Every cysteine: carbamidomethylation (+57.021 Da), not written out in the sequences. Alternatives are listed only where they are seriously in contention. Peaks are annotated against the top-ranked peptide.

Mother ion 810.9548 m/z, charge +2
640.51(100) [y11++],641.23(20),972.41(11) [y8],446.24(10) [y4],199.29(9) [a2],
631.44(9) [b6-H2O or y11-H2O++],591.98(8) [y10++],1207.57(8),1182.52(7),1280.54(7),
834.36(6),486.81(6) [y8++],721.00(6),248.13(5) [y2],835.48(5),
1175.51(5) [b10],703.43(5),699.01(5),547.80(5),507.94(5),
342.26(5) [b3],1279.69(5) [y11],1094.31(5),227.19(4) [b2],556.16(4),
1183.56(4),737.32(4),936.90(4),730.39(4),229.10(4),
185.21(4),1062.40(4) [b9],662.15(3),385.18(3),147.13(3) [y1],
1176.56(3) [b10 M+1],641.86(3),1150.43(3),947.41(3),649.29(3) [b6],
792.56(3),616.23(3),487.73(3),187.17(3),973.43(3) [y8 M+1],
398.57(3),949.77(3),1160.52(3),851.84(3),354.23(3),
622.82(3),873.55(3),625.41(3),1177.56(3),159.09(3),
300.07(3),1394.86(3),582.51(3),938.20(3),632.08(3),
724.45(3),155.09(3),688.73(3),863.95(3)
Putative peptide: LLDPPLHEFLPTTK (confidence 0.99)
Mods: none
Calculated mass: 1619.8923 Da
Matched intensity: 50%
Bonds covered: 8 of 13
Organism: Filifactor alocis
Observed mass: 1619.895 Da
Order taken from the database: P5-L6, H7-F9, P11-T12

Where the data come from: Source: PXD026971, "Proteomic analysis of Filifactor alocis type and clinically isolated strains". Organism: Filifactor alocis. Sample conditions: material: cells; medium: fastidious anaerobe agar; time: 3 days; extract: tryptic digest (PreOmics iST). The sample was digested using trypsin. The spectra come from Orbitrap Fusion, and fragmentation was by HCD. The fragment scans are low resolution (about ±0.5 m/z).